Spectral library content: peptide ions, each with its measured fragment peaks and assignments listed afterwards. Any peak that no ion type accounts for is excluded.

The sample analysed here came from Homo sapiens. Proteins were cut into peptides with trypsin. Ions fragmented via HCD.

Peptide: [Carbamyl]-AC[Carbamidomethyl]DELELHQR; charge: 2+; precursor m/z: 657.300
101.072	21	immonium Q
102.056	16	immonium E
110.072	17	immonium H
115.051	28	b1+
133.043	58	immonium C(cam)
175.119	52	y1+
275.081	35	b2+
303.177	67	y2+
390.107	22	b3+
405.108	38	C[Carbamidomethyl]DE internal
440.236	99	y3+
462.748	16	y7++
519.149	44	b4+
520.264	17	y8++
553.319	83	y4+
600.276	93	y9++
632.236	18	b5+
648.783	64	p-NH3++
682.362	100	y5+
795.453	72	y6+
924.491	43	y7+
1039.512	68	y8+
Est. probability: 0.99

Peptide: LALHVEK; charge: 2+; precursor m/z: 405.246
110.071	35	immonium H
129.102	32	y1-H2O+
130.086	21	y1-NH3+
147.112	29	y1+
157.133	74	a2+
185.128	49	b2+
209.139	17	HV-CO internal
223.155	4	LH-CO internal
229.118	4	VE internal
237.133	29	HV internal
251.150	31	LH internal
256.644	24	y4++
258.145	11	y2-H2O+
276.155	15	y2+
313.187	20	y5++
322.187	40	ALH internal
348.166	9	HVE-H2O internal
348.705	32	y6++
350.217	28	LHV internal
366.176	7	HVE internal
375.227	39	y3+
407.277	8	a4+
421.254	24	ALHV internal
435.269	10	b4+
479.260	11	LHVE internal
512.282	62	y4+
534.338	7	b5+
625.365	81	y5+
663.380	10	b6+
696.402	100	y6+
Est. probability: 0.99